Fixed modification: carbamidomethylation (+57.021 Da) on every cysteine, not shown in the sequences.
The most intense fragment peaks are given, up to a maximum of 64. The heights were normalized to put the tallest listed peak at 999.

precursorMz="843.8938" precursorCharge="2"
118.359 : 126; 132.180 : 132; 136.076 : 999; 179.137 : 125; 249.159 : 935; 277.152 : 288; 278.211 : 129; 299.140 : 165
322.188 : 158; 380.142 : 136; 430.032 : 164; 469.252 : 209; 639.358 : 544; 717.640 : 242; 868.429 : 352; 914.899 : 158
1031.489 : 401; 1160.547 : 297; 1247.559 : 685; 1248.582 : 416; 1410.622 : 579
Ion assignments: 322.188 y2; 469.252 y3; 639.358 y5; 868.429 y7; 1031.489 y8; 1160.547 y9; 1247.559 y10; 1410.622 y11; 277.152 b2; 249.159 a2; 380.142 internal-YSE; 136.076 immonium Y
Candidates:
#1 LYYSEYNDGLFFR | 99%
Elemental formula: C81H107N17O23
Calculated monoisotopic mass: 1685.7726 Da
Bond coverage: 8 of 12
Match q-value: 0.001
Protein match: Beta-xylosidase-like protein (DDB_G0288289, Q54J53)
Protein positions: 279-291
Protein's organism: Dictyostelium discoideum
Stretches of unproven order: L1-Y2, N7-D8, G9-L10, F12-R13

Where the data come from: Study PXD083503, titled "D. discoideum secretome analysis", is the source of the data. Organism: Dictyostelium discoideum. Sample details: material: culture supernatant (secretome); treatment: starvation; time: 6 h; medium: phosphate buffer-sorbitol with 100 µM CaCl2. Proteins were cut into peptides with trypsin. The instrument used was Q Exactive.